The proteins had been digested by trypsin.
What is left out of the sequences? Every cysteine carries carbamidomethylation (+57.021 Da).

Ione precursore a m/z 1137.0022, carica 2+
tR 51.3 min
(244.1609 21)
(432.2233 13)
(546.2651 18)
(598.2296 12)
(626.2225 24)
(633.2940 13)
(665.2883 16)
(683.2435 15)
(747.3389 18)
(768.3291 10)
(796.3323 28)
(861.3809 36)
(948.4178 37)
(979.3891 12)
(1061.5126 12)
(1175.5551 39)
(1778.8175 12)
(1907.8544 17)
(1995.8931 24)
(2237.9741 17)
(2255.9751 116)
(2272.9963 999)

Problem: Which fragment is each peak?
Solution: {"y2": 244.16, "y4": 432.22, "y5": 546.27, "y6": 633.29, "y7": 747.34, "y8": 861.38, "y9": 948.42, "y10": 1061.51, "y12": 1175.56, "y18": 1778.82, "y19": 1907.85, "b5": 626.22, "b6": 683.24, "b7": 796.33, "b9-H2O": 979.39, "a5": 598.23}

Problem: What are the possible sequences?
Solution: MFSEMGLNSTGGLSNNSNGMPK
Confidence in the match: confident
Other possibilities: none

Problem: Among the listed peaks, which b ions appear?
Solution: b5, b6 and b7.

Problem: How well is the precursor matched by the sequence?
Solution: The theoretical value, m/z 1137.0034, yields a relative error of -1.1 ppm.

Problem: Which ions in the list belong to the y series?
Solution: y2, y4, y5, y6, y7, y8, y9, y10, y12, y18 and y19.

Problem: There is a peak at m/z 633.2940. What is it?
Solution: m/z 633.2940 is y6: the last 6 residues (SNGMPK), charge 1+.